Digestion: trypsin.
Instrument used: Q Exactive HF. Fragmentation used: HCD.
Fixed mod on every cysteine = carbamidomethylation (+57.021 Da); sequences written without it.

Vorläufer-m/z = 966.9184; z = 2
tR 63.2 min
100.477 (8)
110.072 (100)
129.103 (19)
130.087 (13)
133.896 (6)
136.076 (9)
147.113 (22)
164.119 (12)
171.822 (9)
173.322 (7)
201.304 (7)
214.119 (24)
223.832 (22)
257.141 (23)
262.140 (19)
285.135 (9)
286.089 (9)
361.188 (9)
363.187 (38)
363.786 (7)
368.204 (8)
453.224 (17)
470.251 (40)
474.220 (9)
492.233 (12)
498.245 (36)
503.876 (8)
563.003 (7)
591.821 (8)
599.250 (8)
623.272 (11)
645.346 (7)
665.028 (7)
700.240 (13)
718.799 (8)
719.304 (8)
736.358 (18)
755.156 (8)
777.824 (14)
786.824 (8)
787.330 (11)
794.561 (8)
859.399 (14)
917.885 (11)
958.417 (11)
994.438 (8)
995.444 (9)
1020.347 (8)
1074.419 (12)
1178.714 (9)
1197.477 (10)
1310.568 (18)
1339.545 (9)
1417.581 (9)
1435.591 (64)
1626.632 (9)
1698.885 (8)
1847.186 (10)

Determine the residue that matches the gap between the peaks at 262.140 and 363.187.
The spacing of 101.047 matches threonine (T), whose residue mass is 101.048.

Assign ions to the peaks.
110.07 [Imm-H] | 1435.59 [y12+] | 470.25 [a4+] | 363.19 [y3+] | 498.25 [b4+] | 214.12 [b2+] | 257.14 [internal FH-CO] | 147.11 [y1+] | 129.10 [y1-H2O+] | 262.14 [y2+] | 736.36 [y6+] | 1310.57 [b11+] | 777.82 [y13-H2O++] | 130.09 [y1-NH3+] | 700.24 [internal PNDDEE] | 492.23 [y4+] | 623.27 [y5+] | 958.42 [parent-NH3++] | 787.33 [y13++ isotope] | 1197.48 [b10+] | 285.14 [internal FH] | 1417.58 [y12-H2O+] | 474.22 [y4-H2O+] | 995.44 [y8+ isotope] | 361.19 [b3+] | 994.44 [y8+] | 786.82 [y13++] | 599.25 [b10++]

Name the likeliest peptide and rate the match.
{"VNFHPNDDEELMETDK": 0.99}